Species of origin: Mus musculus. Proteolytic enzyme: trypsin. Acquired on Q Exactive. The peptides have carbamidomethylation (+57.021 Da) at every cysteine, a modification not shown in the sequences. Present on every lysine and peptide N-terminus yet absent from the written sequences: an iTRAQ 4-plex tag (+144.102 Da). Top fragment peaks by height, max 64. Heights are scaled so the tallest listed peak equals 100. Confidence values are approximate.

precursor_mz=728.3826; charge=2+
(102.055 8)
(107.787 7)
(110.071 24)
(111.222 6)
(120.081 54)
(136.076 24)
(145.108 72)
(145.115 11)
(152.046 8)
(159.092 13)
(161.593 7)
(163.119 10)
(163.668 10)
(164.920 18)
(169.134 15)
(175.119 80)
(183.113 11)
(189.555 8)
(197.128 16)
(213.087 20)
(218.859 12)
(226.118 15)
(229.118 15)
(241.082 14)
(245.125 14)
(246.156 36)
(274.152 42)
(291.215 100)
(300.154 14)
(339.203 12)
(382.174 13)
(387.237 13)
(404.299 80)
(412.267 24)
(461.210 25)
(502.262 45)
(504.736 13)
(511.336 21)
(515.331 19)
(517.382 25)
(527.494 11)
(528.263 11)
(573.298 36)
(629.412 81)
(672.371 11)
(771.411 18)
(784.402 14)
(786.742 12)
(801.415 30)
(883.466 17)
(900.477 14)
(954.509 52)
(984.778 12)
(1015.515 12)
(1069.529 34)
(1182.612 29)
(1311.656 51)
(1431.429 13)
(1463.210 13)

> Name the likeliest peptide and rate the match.
ELDAVEVFFSR
Posterior probability: 99%

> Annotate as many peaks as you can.
175.119  y1
145.108  tag ion
120.081  immonium F
954.509  y8
502.262  b3
274.152  b1
573.298  b4
246.156  a1
1069.529  y9
801.415  b6
1182.612  y10
883.466  y7
245.125  y2-NH3
300.154  LDA internal
784.402  y6
900.477  b7
387.237  b2
382.174  FFS internal
672.371  b5
102.055  immonium E

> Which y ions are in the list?
y1, y6, y7, y8, y9 and y10.